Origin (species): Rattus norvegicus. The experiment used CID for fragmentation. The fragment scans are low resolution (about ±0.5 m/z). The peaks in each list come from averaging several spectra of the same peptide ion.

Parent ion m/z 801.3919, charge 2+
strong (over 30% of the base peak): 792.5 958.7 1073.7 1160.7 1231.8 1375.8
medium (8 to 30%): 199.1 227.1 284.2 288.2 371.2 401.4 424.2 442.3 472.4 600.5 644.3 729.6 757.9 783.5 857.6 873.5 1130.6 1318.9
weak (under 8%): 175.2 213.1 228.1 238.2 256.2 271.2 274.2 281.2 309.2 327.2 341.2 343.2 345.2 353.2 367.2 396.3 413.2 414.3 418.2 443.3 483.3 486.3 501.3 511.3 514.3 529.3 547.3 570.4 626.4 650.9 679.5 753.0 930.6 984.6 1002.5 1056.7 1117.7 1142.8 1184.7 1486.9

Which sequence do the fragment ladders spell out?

With a charge of 2+, the precursor at m/z 801.3919 amounts to 1600.769 Da as a neutral molecule.

Take water plus a proton (19.018) as the start and read the y series from the C-terminus:
y1 175.2: +156.2 = R
y2 288.2: +113.0 = L/I
y3 401.4: +113.2 = L/I
y4 472.4: +71.0 = A
y5 600.5: +128.1 = K/Q
y6 729.6: +129.1 = E
y7 857.6: +128.0 = K/Q
y8 958.7: +101.1 = T
y9 1073.7: +115.0 = D
y10 1160.7: +87.0 = S
y11 1231.8: +71.1 = A
y12 1318.9: +87.1 = S
y13 1375.8: +56.9 = G
The gap from the last y ion to the whole peptide (MH+) is 226.0, which corresponds to a gap, perhaps E + P, or L/I + L/I

Beginning at a proton (1.007), read the b ions from the N-terminus:
b2 227.1: +226.1 = a gap, perhaps E + P, or L/I + L/I
b3 284.2: +57.1 = G
b4 371.2: +87.0 = S
b5 442.3: +71.1 = A
b6 529.3: +87.0 = S
b7 644.3: +115.0 = D
b9 873.5: +229.2 = a gap, perhaps D + N, or K/Q + T
b10 1002.5: +129.0 = E
b11 1130.6: +128.1 = K/Q

That gives <gap 226.1>GSASDT(K/Q)E(K/Q)ALLR; these steps do not settle the rest. I and L are not distinguished.

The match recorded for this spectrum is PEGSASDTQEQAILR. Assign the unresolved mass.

PE weighs 226.095, for the gap of 226.1.
The whole peptide comes to 1600.769 Da, against 1600.769 measured.

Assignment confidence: 99%
Peak identities: 175.2 is y1; 199.1 is a2; 227.1 is b2; 256.2 is a3; 284.2 is b3; 288.2 is y2; 343.2 is a4; 353.2 is b4-H2O; 371.2 is b4; 401.4 is y3; 414.3 is a5; 424.2 is b5-H2O; 442.3 is b5; 443.3 is b5 M+1; 472.4 is y4; 501.3 is a6; 511.3 is b6-H2O; 529.3 is b6; 600.5 is y5; 626.4 is b7-H2O; 644.3 is b7; 679.5 is y13-H2O++; 729.6 is y6; 753.0 is y14++; 792.5 is parent-H2O++; 857.6 is y7; 873.5 is b9; 958.7 is y8; 984.6 is b10-H2O; 1002.5 is b10; 1056.7 is y9-NH3; 1073.7 is y9; 1130.6 is b11; 1142.8 is y10-H2O; 1160.7 is y10; 1184.7 is b12-NH3; 1231.8 is y11; 1318.9 is y12; 1375.8 is y13; 1486.9 is y14-H2O